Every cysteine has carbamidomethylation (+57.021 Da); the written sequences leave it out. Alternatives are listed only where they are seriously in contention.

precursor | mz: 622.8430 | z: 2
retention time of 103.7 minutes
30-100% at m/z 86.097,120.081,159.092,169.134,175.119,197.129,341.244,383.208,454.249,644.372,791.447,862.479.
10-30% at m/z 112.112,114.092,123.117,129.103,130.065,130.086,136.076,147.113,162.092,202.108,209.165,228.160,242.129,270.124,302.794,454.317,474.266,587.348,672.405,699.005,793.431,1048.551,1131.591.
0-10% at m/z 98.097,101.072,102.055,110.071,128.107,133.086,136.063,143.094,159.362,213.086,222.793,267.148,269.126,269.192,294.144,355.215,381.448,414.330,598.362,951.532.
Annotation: 175.12 [y1 +R], 474.27 [y4 +GLE], 587.35 [y5 +L], 644.37 [y6 +G], 791.45 [y7 +F], 862.48 [y8 +A], 1048.55 [y9 +W], 197.13 [b2 +(+26.02)-IG], 383.21 [b3 +W], 454.25 [b4 +A], 112.11 [a1], 169.13 [a2], 355.22 [a3], 86.10 [immonium L/I], 102.06 [immonium E], 120.08 [immonium F], 159.09 [immonium W]
Rank 1: (+26.02)-IGWAFGLGLER (85%); another sequence or form (15%)
Precursor error: +0.1 ppm
Backbone bonds with an ion: 7 of 10
Protein match: Phenylalanine--tRNA ligase, mitochondrial (Fars2, Q99M01)
Residues: 308-318
Order taken from the database: I1-G2, G8-E10

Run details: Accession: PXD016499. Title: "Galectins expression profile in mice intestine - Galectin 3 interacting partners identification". Sample from Mus musculus. Sample details: strain: C57BL/6; material: jejunum enterocytes. The peptides come from proteins digested with trypsin. Method used for fragmentation: HCD.